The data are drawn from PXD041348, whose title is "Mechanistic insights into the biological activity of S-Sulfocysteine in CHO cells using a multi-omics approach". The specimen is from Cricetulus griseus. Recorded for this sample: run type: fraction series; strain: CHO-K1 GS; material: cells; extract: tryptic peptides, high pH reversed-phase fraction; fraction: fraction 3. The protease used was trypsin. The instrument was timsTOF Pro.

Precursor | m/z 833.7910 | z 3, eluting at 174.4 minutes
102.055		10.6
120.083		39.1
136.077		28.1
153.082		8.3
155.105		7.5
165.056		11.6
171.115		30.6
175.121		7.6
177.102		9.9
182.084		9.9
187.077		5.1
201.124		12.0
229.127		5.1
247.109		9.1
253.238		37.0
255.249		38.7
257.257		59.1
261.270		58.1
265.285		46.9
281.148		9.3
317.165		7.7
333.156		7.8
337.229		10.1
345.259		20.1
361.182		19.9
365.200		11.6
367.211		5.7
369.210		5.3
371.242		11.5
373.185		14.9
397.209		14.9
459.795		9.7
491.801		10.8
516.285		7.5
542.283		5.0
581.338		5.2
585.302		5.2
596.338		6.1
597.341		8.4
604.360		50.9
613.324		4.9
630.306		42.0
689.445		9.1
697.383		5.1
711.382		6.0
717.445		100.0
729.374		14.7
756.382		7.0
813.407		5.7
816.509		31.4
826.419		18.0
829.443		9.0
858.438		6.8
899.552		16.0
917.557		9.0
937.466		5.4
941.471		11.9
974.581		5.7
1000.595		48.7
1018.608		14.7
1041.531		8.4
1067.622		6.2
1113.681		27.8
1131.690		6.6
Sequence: [TMTpro]-LGEIVTTIPTIGFNVETVEY (0.90)
PTMs: a TMTpro tag on the N-terminus; Theoretical neutral mass: 2498.3481 Da; Precursor mass error: +1.2 ppm; Backbone bonds with an ion: 6 of 19; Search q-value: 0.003; Neutral mass: 2498.351 Da; Termini: one end was not made by the enzyme
Assigned peaks: 102.055: imm(E) | 120.083: imm(F) | 136.077: imm(Y) | 369.210: int. PTIG | 604.360: b3 | 689.445: a4 | 717.445: b4 | 816.509: b5 | 899.552: b6-H2O | 917.557: b6 | 1000.595: b7-H2O | 1018.608: b7 | 1113.681: b8-H2O | 1131.690: b8